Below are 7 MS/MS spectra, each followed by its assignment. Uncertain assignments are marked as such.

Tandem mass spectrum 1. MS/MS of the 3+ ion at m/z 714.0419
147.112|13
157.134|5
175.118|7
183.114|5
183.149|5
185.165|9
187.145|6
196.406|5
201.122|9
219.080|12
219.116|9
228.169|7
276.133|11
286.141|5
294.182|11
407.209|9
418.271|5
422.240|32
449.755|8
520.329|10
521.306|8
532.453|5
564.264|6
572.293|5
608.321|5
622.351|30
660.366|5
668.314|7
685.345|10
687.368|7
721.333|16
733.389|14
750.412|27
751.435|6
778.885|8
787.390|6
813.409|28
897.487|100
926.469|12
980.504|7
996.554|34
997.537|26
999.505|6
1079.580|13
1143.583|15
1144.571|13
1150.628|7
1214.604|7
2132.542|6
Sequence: VKEEAQQLAM[Oxidation]VFQTVGAFK
Match probability: 99%
PTMs: oxidation on M10
Explained intensity: 75%
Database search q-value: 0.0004
Assigned peaks: 147.112: y1, 183.114: y3²⁺, 201.122: int TV, 219.080: int AM[Oxidation], 228.169: b2, 276.133: int FQ, 294.182: y2, 407.209: b7²⁺, 422.240: y4, 521.306: y5, 564.264: b10-NH3²⁺, 572.293: y10²⁺, 622.351: y6, 668.314: b6-NH3, 685.345: b6, 733.389: y7-NH3, 750.412: y7, 813.409: b7, 897.487: y8, 980.504: b9-NH3, 996.554: y9, 997.537: b9, 1079.580: y10-CH4SO, 1143.583: y10, 1144.571: b10, 1150.628: y11-CH4SO, 1214.604: y11

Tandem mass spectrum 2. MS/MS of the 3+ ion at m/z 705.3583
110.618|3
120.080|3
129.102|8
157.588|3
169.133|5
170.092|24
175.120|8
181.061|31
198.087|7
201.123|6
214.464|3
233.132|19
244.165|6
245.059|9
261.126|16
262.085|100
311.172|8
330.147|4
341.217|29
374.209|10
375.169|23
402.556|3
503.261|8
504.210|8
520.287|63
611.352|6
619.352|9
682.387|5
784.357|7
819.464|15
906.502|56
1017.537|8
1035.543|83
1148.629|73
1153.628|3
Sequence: unidentified

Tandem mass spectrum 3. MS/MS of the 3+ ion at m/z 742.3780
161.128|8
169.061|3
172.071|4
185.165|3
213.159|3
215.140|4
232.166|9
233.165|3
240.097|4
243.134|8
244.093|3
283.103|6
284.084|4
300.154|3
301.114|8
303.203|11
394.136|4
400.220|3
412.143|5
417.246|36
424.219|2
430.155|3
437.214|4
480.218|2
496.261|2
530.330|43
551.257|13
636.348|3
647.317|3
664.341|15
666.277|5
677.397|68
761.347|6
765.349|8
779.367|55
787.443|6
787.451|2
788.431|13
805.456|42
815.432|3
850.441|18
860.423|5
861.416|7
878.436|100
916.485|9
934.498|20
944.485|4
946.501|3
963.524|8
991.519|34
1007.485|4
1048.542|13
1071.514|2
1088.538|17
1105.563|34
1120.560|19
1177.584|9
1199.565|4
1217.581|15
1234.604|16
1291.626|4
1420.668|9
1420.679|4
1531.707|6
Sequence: not identified

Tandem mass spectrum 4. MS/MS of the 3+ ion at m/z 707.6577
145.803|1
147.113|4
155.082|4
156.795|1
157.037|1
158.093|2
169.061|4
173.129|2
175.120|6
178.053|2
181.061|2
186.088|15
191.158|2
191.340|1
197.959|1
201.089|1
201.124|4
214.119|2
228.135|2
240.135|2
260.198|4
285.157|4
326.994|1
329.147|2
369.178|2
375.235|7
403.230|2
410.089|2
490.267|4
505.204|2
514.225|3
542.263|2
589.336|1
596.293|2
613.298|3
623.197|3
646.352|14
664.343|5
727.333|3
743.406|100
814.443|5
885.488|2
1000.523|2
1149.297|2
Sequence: unknown

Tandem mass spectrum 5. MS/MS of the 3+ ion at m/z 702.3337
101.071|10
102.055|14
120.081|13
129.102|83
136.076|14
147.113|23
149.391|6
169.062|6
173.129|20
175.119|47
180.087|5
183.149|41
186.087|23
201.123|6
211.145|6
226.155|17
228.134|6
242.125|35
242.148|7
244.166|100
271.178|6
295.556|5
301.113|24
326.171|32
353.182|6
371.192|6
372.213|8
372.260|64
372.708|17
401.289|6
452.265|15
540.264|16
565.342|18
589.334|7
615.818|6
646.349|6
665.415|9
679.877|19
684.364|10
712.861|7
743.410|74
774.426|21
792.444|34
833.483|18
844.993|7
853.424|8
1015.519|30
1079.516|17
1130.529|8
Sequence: unidentified

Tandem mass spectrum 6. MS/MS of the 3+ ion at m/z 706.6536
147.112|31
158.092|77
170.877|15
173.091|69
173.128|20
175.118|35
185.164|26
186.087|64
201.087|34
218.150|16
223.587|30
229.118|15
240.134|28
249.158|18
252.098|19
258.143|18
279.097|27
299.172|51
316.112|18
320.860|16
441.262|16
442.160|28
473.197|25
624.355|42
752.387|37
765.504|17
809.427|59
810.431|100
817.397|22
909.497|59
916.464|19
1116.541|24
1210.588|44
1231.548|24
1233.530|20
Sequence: NAIYDYFDSNYSNKFEK
Match probability: 90%
PTMs: none
Explained intensity: 30%
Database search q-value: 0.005
Assigned peaks: 147.112: y1, 158.092: a2, 186.087: b2, 258.143: y2-H2O, 299.172: b3, 442.160: int YDY, 752.387: y6, 1116.541: y9, 1231.548: y10

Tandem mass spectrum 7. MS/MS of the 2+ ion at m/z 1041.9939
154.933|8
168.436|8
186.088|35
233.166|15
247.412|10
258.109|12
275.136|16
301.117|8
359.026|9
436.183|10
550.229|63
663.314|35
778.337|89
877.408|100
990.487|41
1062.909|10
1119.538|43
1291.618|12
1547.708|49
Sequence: no peptide assigned

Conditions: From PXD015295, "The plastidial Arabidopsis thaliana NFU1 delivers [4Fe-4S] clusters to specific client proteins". Sample from Arabidopsis thaliana. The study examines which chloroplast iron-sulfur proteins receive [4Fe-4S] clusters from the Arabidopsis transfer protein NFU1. Sample conditions: material: seedlings; time: 14 days; extract: anti-GFP co-immunoprecipitate. Protein cleavage by trypsin. Spectrometer: Q Exactive. Charge deconvolution was applied to those fragments whose charge was readable.